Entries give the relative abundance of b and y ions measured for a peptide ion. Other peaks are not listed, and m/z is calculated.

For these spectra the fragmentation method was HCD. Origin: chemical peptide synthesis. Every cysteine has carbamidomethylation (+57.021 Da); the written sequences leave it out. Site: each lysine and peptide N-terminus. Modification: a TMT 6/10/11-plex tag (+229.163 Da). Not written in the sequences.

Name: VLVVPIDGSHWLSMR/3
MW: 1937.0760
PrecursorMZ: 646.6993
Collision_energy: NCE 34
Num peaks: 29
175.12 7 y1
306.16 2 y2
329.24 10 b1
393.19 9 y3
415.21 18 y6(2+)
442.32 20 b2
458.73 3 y7(2+)
487.24 20 y8(2+)
506.28 20 y4
541.39 69 b3
544.75 8 y9(2+)
601.29 2 y10(2+)
623.87 9 b10(2+)
640.46 100 b4
649.82 28 y11(2+)
692.35 36 y5
699.35 2 y12(2+)
716.91 4 b11(2+)
773.45 2 b12(2+)
829.41 11 y6
850.60 2 b6
916.45 3 y7
965.62 8 b7
973.47 14 y8
1022.64 2 b8
1088.49 26 y9
1109.68 6 b9
1201.58 6 y10
1298.63 15 y11

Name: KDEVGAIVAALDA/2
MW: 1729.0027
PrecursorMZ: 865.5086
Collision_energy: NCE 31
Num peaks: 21
205.08 6 y2
318.17 4 y3
389.20 2 y4
460.24 1 y5
529.82 33 b6(2+)
559.31 1 y6
586.36 66 b7(2+)
635.89 75 b8(2+)
671.41 100 b9(2+)
702.46 4 b2
706.93 87 b10(2+)
763.47 10 b11(2+)
820.98 28 b12(2+)
831.50 2 b3
930.57 2 b4
987.59 1 b5
1058.62 5 b6
1171.71 6 b7
1270.78 4 b8
1341.81 3 b9
1412.85 2 b10

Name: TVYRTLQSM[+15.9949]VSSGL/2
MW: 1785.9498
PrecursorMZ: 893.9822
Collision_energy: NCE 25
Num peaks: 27
132.10 4 y1
189.12 9 y2
276.16 12 y3
331.22 12 b1
363.19 13 y4
430.29 13 b2
462.26 9 y5
546.32 14 b7(2+)
589.84 9 b8(2+)
593.35 7 b3
609.29 4 y6
663.36 29 b9(2+)
696.32 9 y7
712.89 86 b10(2+)
749.45 5 b4
756.41 100 b11(2+)
799.92 78 b12(2+)
824.38 7 y8
828.43 63 b13(2+)
850.50 6 b5
963.58 13 b6
1091.64 21 b7
1178.67 7 b8
1325.71 8 b9
1357.68 9 y12
1424.78 8 b10
1456.75 7 y13

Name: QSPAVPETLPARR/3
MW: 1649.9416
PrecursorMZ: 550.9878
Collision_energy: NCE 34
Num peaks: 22
175.12 32 y1
250.16 28 y4(2+)
306.70 7 y5(2+)
357.22 36 y6(2+)
358.23 16 b1
402.26 2 y3
445.26 24 b2
470.27 100 y8(2+)
499.31 40 y4
519.81 6 y9(2+)
542.31 1 b3
603.85 7 y11(2+)
612.39 4 y5
613.35 70 b4
647.37 8 y12(2+)
712.42 49 b5
713.44 19 y6
738.92 7 b12(2+)
842.48 3 y7
938.51 4 b7
939.54 15 y8
1039.56 2 b8

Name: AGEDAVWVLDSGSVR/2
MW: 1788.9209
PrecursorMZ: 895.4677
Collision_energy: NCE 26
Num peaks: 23
175.12 15 y1
274.19 2 y2
301.21 13 b1
358.23 3 b2
418.24 2 y4
487.27 12 b3
505.27 100 y5
602.30 53 b4
620.30 6 y6
673.34 10 b5
733.38 7 y7
772.40 24 b6
832.45 6 y8
958.48 10 b7
1018.53 12 y9
1057.55 10 b8
1117.60 4 y10
1170.64 5 b9
1188.64 25 y11
1285.66 32 b10
1303.66 5 y12
1489.73 5 y14
1516.75 1 b13

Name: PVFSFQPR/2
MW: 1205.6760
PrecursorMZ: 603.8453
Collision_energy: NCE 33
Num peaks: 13
175.12 47 y1
272.17 45 y2
400.23 8 y3
426.29 49 b2
547.30 16 y4
573.36 35 b3
634.33 32 y5
660.39 55 b4
781.40 40 y6
807.46 56 b5
880.47 21 y7
935.52 100 b6
1032.57 11 b7

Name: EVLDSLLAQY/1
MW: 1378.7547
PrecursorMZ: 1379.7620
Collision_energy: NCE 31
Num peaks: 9
359.21 20 b1
458.28 27 b2
571.37 24 b3
686.39 93 b4
773.42 78 b5
886.51 100 b6
999.59 98 b7
1070.63 60 b8
1198.69 23 b9

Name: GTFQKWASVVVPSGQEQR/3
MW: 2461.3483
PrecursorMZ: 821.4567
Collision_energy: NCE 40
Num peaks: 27
175.12 70 y1
287.19 30 b1
303.18 90 y2
309.15 2 y5(2+)
388.24 35 b2
401.20 5 y7(2+)
432.22 8 y3
510.82 65 b5(2+)
535.31 29 b3
560.28 5 y4
603.86 47 b6(2+)
617.30 12 y5
639.37 61 b7(2+)
663.37 34 b4
682.89 100 b8(2+)
704.33 14 y6
732.42 40 b9(2+)
781.96 29 b10(2+)
801.38 85 y7
831.49 8 b11(2+)
900.45 23 y8
999.52 23 y9
1098.59 8 y10
1185.62 16 y11
1256.66 14 y12
1277.74 2 b7
1442.74 5 y13

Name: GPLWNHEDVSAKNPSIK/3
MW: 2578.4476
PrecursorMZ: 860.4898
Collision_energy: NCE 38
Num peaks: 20
287.19 56 b1
376.28 100 y1
384.24 22 b2
489.36 23 y2
497.33 64 b3
532.28 5 b7(2+)
572.88 4 y6(2+)
576.39 14 y3
589.79 15 b8(2+)
651.91 6 y8(2+)
673.44 73 y4
683.41 34 b4
701.45 13 y9(2+)
787.49 14 y5
797.45 59 b5
934.51 14 b6
954.01 7 b13(2+)
1178.58 32 b8
1277.65 6 b9
1364.68 7 b10

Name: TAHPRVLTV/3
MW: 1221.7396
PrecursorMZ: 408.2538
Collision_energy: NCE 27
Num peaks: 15
110.07 47 immonium H
118.09 35 y1
219.13 22 y2
270.16 41 b3(2+)
331.22 4 b1
332.22 1 y3
342.72 14 y6(2+)
396.74 17 b5(2+)
411.25 1 y7(2+)
446.27 23 b6(2+)
446.77 8 y8(2+)
502.81 100 b7(2+)
553.34 99 b8(2+)
587.39 3 y5
684.44 73 y6